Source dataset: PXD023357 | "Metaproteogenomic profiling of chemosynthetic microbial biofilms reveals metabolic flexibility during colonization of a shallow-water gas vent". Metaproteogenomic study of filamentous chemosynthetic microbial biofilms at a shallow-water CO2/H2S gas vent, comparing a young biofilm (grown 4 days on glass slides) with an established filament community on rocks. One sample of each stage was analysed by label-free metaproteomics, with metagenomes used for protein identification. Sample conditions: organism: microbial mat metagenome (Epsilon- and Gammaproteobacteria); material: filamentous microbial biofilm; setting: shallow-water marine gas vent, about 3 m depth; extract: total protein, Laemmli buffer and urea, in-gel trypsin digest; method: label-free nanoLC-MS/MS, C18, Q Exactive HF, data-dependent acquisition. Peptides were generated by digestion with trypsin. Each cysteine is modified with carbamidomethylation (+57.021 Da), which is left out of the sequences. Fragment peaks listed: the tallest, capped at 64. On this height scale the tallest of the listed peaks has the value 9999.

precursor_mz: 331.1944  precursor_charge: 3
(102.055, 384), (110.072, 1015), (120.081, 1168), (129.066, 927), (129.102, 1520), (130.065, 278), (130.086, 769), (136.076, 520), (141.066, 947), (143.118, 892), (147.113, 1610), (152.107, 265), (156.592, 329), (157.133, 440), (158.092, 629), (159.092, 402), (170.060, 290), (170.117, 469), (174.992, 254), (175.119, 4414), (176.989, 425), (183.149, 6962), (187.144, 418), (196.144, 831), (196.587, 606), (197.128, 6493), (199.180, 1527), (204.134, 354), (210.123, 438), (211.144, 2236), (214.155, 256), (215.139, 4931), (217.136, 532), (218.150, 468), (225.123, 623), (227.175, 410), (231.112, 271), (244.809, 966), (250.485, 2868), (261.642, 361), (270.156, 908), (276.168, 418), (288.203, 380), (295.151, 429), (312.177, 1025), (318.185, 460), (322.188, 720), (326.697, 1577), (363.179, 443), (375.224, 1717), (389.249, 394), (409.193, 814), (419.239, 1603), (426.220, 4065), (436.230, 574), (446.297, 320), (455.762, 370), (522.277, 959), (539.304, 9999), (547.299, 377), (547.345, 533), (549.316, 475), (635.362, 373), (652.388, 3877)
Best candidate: EIPLLNHR
Estimated probability: 99%
Mods: none
Chemical formula: C44H74N14O12
Bonds covered: 6 of 7
Precursor neutral mass: 990.561 Da
Order taken from the database: E1-I2
Peak assignments: a1 at 102.06, H immonium at 110.07, y2²⁺ at 156.59, y1-NH3 at 158.09, y1 at 175.12, IP-CO internal at 183.15, LL-CO internal at 199.18, IP internal at 211.14, a2 at 215.14, b2-H2O at 225.12, LL internal at 227.18, y6³⁺ at 250.49, y4-NH3²⁺ at 261.64, y4²⁺ at 270.16, y2-NH3 at 295.15, y2 at 312.18, y5-NH3²⁺ at 318.19, y5²⁺ at 326.70, y6²⁺ at 375.22, y3-NH3 at 409.19, y3 at 426.22, y4-NH3 at 522.28, y4 at 539.30, y5-NH3 at 635.36, y5 at 652.39